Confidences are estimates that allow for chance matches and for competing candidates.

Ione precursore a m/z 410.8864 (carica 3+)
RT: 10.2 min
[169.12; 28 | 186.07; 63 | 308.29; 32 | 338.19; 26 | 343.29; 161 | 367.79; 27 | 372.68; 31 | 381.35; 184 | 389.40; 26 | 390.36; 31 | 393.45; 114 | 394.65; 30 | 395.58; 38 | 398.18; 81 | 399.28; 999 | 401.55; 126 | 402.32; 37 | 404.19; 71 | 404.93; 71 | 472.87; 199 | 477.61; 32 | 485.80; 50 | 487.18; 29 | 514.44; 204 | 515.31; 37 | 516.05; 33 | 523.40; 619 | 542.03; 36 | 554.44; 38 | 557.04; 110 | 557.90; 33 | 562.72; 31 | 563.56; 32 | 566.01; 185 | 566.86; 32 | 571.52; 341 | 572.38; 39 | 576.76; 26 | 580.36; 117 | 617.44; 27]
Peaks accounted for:
* 308.29 = y5++
* 472.87 = y8++
* 523.40 = y9++
* 580.36 = y10++
* 186.07 = b2+
* 487.18 = b5+
* 514.44 = y9-H2O++
* 571.52 = y10-H2O++
* 398.18 = b4-H2O+ or y3-H2O+
Sequence: ANTEAEQARIK
Match probability: 0.99
Cleavages seen: 5 of 10
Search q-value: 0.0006
Protein's organism: Bacillus subtilis
Residues the ladder does not order: E4-A5, Q7-K11

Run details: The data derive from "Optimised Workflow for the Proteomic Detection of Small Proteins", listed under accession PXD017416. Material from Bacillus subtilis subsp. subtilis str. 168 was analysed. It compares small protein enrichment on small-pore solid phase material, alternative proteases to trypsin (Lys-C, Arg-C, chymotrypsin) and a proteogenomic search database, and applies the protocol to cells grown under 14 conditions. Sample conditions: strain: 168 trp+; material: cells (intracellular proteins); extract: Lys-C digest; method: LTQ Orbitrap Elite, CID. Protease for the digest: trypsin. Fragmentation by CID. The fragment scans are low resolution (about ±0.5 m/z).